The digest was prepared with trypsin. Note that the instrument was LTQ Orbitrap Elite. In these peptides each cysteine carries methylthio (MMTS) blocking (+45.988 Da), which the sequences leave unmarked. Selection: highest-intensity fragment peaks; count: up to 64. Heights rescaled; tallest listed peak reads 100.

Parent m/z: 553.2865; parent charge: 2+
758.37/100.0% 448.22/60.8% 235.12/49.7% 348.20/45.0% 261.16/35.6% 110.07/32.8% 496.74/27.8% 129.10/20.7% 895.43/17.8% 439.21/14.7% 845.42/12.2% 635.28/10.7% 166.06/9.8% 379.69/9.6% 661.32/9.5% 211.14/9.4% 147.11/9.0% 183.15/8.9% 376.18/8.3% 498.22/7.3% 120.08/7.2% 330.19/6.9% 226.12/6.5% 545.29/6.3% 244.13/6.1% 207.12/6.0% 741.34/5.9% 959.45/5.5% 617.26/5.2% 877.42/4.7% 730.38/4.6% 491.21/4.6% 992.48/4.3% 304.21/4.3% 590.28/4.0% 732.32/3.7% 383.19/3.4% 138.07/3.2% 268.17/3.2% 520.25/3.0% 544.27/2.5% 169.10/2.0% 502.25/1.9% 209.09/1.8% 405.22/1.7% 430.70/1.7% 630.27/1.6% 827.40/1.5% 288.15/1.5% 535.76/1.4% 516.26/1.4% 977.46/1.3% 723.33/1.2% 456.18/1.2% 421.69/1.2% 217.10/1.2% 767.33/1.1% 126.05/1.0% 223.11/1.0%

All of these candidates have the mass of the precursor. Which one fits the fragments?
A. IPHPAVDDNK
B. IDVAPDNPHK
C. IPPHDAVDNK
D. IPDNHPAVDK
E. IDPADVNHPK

A, sequence IPHPAVDDNK. For the b and y ions, the match counts are 17 for A, 4 for B, 12 for C, 7 for D and 4 for E.

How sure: 99%
What each peak is:
110.07 imm(H)
129.10 y1-18
147.11 y1
169.10 int(PA)
183.15 a2
207.12 int(PH-28)
211.14 b2
235.12 int(PH)
244.13 y2-17
261.16 y2
268.17 int(PAV)
330.19 b3-18
348.20 b3
376.18 y3
379.69 y7^2
383.19 int(PAVD)
405.22 int(HPAV)
439.21 y8-18^2
448.22 y8^2
491.21 y4
496.74 y9^2
498.22 int(PAVDD)
590.28 y5
661.32 y6
730.38 b7
741.34 y7-17
758.37 y7
827.40 b8-18
845.42 b8
877.42 y8-18
895.43 y8
959.45 b9
992.48 y9